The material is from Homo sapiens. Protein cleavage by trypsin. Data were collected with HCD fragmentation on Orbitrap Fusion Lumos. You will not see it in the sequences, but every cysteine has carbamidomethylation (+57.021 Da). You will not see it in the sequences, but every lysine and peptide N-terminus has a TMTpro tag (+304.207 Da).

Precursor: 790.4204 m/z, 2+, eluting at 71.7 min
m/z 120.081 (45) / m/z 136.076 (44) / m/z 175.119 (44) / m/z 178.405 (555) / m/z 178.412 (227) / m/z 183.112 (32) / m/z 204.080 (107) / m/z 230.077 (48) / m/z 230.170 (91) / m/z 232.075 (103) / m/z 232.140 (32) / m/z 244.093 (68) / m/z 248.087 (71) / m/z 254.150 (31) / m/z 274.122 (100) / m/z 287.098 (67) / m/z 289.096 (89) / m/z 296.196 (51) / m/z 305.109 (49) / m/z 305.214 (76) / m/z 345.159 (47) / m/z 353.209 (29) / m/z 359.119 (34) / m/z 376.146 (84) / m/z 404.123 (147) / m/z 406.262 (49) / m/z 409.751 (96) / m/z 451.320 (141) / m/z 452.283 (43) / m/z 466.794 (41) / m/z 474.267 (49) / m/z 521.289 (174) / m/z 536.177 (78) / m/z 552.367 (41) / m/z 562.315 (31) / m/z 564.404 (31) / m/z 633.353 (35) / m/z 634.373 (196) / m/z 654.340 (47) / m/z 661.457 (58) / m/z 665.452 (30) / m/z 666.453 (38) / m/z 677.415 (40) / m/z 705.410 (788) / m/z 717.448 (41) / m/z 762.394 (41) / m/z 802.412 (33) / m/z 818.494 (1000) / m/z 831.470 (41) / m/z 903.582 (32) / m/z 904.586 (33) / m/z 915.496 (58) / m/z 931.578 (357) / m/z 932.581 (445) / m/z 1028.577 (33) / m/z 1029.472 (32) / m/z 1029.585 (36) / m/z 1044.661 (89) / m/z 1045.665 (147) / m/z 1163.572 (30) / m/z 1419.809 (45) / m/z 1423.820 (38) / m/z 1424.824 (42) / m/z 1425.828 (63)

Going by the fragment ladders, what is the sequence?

The precursor ion (m/z 790.4204, charge 2+) has a neutral mass of 1578.826 Da.

Reading from the C-terminal end, the y series starts at water plus a proton (19.018):
y2 248.087: +229.069 = tentatively D + N, order unknown
y3 305.109: +57.022 = G
y4 376.146: +71.037 = A
y5 536.177: +160.031 = C(+57.02)
From the last y ion up to MH+: 1043.66 = an unresolved gap

Here is the b series, read from the N-terminus and starting from a proton (1.007):
b1 406.262: +405.255 = T with the terminal +304.21
b2 521.289: +115.027 = D
b3 634.373: +113.084 = L/I
b4 705.410: +71.037 = A
b5 818.494: +113.084 = L/I
b6 931.578: +113.084 = L/I
b7 1044.661: +113.083 = L/I

That gives TDLALLLCAG<gap 229.069>; these steps do not settle the rest. L is written for L/I.

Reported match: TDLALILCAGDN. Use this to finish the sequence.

The gap of 229.069 is DN, calculated 229.070.
The peptide's calculated mass is 1578.825 Da.

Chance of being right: 99%
Assignments:
m/z 248.087: y2
m/z 305.109: y3
m/z 376.146: y4
m/z 536.177: y5
m/z 406.262: b1
m/z 521.289: b2
m/z 634.373: b3
m/z 705.410: b4
m/z 818.494: b5
m/z 931.578: b6
m/z 1044.661: b7
m/z 230.077: y2-H2O
m/z 287.098: y3-H2O
m/z 359.119: y4-NH3
m/z 677.415: a4
m/z 903.582: a6
m/z 204.080: int CA-CO
m/z 232.075: int CA
m/z 244.093: int AGD
m/z 274.122: int LC
m/z 289.096: int CAG
m/z 345.159: int LCA
m/z 404.123: int CAGD
m/z 305.214: intact tag
m/z 904.586: a6 isotope